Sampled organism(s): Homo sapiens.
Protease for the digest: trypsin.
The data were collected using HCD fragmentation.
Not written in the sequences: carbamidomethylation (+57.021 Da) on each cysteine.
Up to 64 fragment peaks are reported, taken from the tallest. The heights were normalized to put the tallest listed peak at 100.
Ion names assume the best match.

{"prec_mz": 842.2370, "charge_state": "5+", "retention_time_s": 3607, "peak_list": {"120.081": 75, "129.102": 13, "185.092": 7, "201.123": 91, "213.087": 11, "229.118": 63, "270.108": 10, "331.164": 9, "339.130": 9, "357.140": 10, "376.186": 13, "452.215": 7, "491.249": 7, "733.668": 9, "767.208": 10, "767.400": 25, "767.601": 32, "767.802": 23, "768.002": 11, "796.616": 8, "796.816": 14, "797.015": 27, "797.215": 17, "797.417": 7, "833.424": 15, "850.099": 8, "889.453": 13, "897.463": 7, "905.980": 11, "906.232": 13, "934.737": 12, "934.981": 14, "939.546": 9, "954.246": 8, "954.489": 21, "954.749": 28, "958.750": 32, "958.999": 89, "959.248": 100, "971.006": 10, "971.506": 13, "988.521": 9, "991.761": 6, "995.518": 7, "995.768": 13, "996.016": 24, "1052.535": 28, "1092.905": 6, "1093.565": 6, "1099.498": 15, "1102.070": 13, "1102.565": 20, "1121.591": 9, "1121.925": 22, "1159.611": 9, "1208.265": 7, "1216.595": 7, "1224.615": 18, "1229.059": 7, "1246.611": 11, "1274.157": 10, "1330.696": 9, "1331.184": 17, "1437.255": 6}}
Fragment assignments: y4+ (491.249) | y13++ (833.424) | y14++ (897.463) | y15++ (971.006) | y17++ (1102.070) | y19++ (1224.615) | y20++ (1274.157) | y21++ (1330.696) | y28+++ (1121.591) | y33^5 (767.208) | y34^5 (796.616) | b2+ (229.118) | b3+ (376.186) | y1-H2O+ (129.102) | y17-NH3++ (1093.565) | a2+ (201.123) | int(PDG) (270.108) | int(PDGS) (357.140) | Imm-F (120.081) | y34^5 M+1 (796.816) | y34^5 M+2 (797.015) | y34^5 M+3 (797.215) | y15++ M+1 (971.506) | y17++ M+1 (1102.565) | y28+++ M+1 (1121.925)
Candidate: DLFPDGSISSSTKLVLVNMVYFKGQWDREFKKENTK - 0.90
Mods: none
Formula: C191H296N48O57S
Protein's organism: Homo sapiens
Order taken from the database: D1-L2, P4-I8, S9-V15, N18-M19, V20-Y21, G24-K32, E33-K36